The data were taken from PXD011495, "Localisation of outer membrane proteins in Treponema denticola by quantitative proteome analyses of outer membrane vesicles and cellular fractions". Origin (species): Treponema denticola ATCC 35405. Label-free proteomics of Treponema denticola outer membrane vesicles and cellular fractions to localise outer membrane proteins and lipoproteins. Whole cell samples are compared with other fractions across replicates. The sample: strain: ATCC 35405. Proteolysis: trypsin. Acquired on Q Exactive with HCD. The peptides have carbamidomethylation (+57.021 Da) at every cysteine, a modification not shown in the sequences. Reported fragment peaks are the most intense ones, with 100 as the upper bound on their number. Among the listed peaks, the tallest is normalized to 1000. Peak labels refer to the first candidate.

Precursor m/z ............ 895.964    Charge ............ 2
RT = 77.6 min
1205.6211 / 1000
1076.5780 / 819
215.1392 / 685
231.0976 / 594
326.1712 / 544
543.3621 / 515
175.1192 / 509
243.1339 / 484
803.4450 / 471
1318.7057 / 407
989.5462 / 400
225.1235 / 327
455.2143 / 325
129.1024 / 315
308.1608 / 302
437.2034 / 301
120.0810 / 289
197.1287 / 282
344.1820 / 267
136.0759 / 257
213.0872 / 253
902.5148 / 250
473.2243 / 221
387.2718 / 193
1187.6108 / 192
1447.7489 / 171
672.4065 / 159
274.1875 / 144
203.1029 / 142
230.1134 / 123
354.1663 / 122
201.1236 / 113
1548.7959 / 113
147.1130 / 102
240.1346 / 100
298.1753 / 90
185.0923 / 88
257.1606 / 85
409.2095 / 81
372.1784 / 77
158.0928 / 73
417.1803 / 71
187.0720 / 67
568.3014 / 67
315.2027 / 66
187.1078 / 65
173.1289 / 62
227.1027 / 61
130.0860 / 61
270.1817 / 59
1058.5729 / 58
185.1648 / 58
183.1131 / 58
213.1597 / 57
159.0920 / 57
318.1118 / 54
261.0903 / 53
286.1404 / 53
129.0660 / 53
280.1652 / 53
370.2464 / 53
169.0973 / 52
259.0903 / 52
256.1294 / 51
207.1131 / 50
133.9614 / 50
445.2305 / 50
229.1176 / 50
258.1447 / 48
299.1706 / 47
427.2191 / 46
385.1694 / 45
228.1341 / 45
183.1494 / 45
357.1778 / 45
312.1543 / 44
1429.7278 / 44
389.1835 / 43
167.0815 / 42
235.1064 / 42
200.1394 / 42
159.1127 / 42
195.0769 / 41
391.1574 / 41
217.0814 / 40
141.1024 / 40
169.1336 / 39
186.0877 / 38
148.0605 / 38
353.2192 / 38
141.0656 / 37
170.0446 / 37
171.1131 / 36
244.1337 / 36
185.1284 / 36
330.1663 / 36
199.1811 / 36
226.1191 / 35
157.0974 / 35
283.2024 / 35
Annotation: y11 1205.62 | y10 1076.58 | a2 215.14 | TE internal 231.10 | b3-18 326.17 | y5 543.36 | y1 175.12 | b2 243.13 | y7 803.45 | y12 1318.71 | y9 989.55 | b2-18 225.12 | b4-18 455.21 | GV-28 internal 129.10 | b3 344.18 | TE-18 internal 213.09 | y8 902.51 | b4 473.22 | y3 387.27 | y11-18 1187.61 | y13 1447.75 | y6 672.41 | y2 274.19 | TE-28 internal 203.10 | EIE-18 internal 354.17 | y14 1548.80 | y2-17 257.16 | EIE internal 372.18 | y1-17 158.09 | VMEG internal 417.18 | EG internal 187.07 | b5-18 568.30 | SV internal 187.11 | GVI internal 270.18 | y10-18 1058.57 | VI-28 internal 185.16 | VI internal 213.16 | MEG internal 318.11 | ME internal 261.09 | EGV internal 286.14 | y3-17 370.25 | SV-18 internal 169.10 | a4 445.23 | IES-18 internal 312.15 | y13-18 1429.73 | SV-28 internal 159.11 | ES internal 217.08 | IES internal 330.17 | GV internal 157.10
First choice: ELTEIESSVMEGVIVR
Probability correct: 99%
Lower-ranked matches: none
PTMs: none; Intensity explained: 74%; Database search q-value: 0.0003; Precursor neutral mass: 1789.913 Da